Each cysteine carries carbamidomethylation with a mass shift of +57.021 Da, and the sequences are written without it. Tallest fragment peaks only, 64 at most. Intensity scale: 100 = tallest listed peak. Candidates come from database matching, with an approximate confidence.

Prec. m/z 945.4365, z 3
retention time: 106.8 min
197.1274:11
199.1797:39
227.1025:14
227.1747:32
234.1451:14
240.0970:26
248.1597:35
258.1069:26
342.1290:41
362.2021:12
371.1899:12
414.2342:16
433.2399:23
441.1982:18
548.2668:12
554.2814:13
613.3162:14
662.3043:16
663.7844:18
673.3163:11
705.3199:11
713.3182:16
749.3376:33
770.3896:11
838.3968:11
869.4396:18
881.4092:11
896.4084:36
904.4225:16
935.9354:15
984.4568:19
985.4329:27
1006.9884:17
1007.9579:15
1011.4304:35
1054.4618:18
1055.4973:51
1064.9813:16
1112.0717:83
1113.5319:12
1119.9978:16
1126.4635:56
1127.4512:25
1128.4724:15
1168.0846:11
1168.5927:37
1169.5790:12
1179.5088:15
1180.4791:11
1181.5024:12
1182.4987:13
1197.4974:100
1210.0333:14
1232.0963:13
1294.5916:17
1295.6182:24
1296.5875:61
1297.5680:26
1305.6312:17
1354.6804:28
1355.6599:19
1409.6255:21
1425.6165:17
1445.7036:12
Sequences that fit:
  EKGVNFYM(ox)PEDVLVADDFSNDANTK | very high
Molecular formula: C123H184N30O45S | Mass error: +4.4 ppm | Share of listed intensity explained: 42% | Cleavages seen: 16 of 24 | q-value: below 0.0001 | Taxon: Bacillus atrophaeus | Observed mass: 2833.288 Da | Stretches of unproven order: E1-V4, N5-Y7, P9-D11, T24-K25
Ion assignments:
  1197.4974 y11
  1296.5875 y12
  1126.4635 y10
  342.1290 int PED
  896.4084 y8
  248.1597 y2
  1011.4304 y9
  749.3376 y7
  985.4329 b8
  433.2399 y4
  663.7844 b11++
  441.1982 int PEDV
  1425.6165 b12
  713.3182 b12++
  662.3043 y6
  414.2342 b4
  554.2814 int PEDVL
  362.2021 y3
  548.2668 y5
  705.3199 y13++
  838.3968 b7
  1180.4791 y11-NH3

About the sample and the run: The sample was prepared from Bacillus atrophaeus ATCC 9372. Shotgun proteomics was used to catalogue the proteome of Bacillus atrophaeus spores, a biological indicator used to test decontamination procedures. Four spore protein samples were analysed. Recorded for this sample: strain: ATCC 9372; material: spores; extract: SDS-PAGE single band, trypsin digest. Proteins were subjected to digestion with trypsin. Acquired on Q Exactive HF.